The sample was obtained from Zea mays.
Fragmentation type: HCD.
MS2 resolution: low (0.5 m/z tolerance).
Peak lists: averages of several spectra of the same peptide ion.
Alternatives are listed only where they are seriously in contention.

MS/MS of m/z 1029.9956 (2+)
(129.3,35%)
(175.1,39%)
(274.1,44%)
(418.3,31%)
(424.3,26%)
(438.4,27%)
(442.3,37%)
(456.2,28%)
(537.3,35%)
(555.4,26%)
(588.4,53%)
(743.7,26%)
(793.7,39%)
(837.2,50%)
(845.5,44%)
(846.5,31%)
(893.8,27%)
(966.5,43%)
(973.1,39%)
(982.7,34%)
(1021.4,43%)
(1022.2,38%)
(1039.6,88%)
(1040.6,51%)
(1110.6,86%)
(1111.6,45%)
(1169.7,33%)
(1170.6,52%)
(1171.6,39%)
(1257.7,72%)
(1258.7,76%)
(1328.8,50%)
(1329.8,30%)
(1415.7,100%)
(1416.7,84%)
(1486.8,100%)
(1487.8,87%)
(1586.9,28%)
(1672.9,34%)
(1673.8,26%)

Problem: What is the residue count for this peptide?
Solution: Its length is 20 residues.

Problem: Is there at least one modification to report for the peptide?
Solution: No, nothing to report.

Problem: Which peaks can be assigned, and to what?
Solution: 175.1 (y_1 +R), 418.3 (y_3 +QD), 588.4 (y_5 +AV), 845.5 (y_7 +QE), 982.7 (y_8 +H), 1039.6 (y_9 +G), 1110.6 (y_10 +A), 1257.7 (y_11 +F), 1328.8 (y_12 +A), 1415.7 (y_13 +S), 1486.8 (y_14 +A), 743.7 (y_14 2+), 793.7 (y_15 2+ +V), 1672.9 (y_16 +S), 837.2 (y_16 2+), 893.8 (y_17 2+ +I), 274.1 (b_3 +DGT), 456.2 (b_5-H2O), 555.4 (b_6-H2O), 1021.4 (prec-H2O 2+), 846.5 (y_7 M+1), 1040.6 (y_9 M+1), 1111.6 (y_10 M+1), 1329.8 (y_12 M+1), 1416.7 (y_13 M+1), 1487.8 (y_14 M+1), 1673.8 (y_16 M+1)

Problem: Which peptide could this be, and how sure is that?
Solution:
  DGTISVASAFAGHQEAVQDR - 99%